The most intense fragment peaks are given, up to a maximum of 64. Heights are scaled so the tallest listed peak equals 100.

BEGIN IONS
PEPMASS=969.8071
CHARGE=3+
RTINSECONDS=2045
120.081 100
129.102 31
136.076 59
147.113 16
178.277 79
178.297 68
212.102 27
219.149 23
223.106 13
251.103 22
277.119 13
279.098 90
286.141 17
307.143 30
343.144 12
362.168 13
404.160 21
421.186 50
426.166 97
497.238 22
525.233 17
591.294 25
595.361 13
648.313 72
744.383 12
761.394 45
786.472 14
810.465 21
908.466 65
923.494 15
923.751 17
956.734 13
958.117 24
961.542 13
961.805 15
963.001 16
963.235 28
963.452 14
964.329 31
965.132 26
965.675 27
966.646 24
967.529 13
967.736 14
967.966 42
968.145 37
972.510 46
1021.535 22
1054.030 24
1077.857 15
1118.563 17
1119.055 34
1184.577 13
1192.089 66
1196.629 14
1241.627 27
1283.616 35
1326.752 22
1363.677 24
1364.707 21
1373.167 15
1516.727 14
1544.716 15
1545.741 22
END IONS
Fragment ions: immonium F (120.081), y1-H2O+ (129.102), immonium Y (136.076), y1+ (147.113), internal-PN (212.102), a2+ (251.103), internal-FE (277.119), b2+ (279.098), y2+ (307.143), internal-MPN (343.144), internal-DFV (362.168), y3-NH3+ (404.160), y3+ (421.186), b3+ (426.166), a4+ (497.238), b4+ (525.233), y5+ (591.294), y6+ (648.313), y7+ (761.394), y8+ (908.466), y17++ (972.510), y9+ (1021.535), y18++ (1054.030), y19++ (1118.563), y19++ iso1 (1119.055), y20++ (1192.089), y21++ (1241.627), y12+ (1363.677), a12+ (1516.727), b12+ (1544.716)
Call: YDFVFEYPRPVMPNMIFLGGINC[+57.0215]K (prob. 0.50) / YDFVFEYPRPVMPNMIFIGGINC[+57.0215]K (prob. 0.50)
Observed mass: 2906.399 Da

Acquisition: Sampled organism(s): Mus musculus. Conditions of this sample: material: chromatoid body from testis; genotype: Smg6 germ-cell conditional knockout (Ngn3-Cre); extract: DDX4 immunoprecipitation (chromatoid body isolation). Proteolysis was carried out with trypsin. The mass spectrometer used was LTQ Orbitrap Elite, with HCD as the fragmentation method.